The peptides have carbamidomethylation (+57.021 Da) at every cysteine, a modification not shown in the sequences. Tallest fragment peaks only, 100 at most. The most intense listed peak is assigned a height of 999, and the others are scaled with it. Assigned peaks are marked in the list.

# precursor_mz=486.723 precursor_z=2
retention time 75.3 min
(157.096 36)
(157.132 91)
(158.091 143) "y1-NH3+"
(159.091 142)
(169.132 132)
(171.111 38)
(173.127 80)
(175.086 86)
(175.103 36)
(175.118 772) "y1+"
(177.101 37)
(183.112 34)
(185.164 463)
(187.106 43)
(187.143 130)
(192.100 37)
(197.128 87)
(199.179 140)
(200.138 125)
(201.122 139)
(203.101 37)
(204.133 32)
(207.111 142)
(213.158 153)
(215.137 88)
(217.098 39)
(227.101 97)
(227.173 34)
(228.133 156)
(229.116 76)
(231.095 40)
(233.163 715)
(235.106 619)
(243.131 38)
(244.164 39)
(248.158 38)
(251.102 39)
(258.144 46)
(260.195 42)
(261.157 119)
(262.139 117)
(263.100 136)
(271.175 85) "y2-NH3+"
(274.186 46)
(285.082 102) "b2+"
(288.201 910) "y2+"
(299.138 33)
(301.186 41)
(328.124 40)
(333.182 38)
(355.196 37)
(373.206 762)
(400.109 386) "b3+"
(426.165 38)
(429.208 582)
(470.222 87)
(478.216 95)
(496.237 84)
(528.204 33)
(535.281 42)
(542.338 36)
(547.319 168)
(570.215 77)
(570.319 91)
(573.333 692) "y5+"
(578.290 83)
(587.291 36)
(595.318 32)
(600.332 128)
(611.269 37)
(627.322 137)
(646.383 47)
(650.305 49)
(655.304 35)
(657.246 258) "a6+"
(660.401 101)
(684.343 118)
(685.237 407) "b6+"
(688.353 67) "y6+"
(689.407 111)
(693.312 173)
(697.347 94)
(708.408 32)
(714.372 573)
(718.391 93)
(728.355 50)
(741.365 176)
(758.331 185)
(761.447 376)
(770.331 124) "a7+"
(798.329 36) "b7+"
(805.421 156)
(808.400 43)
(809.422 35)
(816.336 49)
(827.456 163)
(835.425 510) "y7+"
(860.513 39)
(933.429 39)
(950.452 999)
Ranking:
1. DFDGVELR plus a sodium ion in place of a proton (+21.982 Da), site not determined | 90%

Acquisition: The protease here was trypsin. MS instrument: Q Exactive | fragmentation: HCD.